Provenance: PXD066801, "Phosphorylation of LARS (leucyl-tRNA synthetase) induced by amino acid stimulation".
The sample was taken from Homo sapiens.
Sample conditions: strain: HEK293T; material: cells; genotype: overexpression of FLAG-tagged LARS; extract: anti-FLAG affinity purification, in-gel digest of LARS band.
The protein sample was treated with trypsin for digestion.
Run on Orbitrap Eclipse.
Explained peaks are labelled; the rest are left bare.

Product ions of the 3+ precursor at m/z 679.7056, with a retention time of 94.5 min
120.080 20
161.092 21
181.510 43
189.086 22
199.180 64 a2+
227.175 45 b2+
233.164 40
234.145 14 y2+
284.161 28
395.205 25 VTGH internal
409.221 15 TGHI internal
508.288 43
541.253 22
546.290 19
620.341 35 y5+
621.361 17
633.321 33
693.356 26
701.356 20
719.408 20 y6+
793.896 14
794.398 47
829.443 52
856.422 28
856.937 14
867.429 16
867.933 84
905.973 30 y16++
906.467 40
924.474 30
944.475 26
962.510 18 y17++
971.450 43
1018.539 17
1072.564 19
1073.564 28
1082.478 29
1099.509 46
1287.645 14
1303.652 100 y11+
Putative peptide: LLVTGHIPTEEQVSWLSK 90%
Modified residues: none; Theoretical neutral mass: 2036.0942 Da; Matched intensity: 29%; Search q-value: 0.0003; Observed mass: 2036.095 Da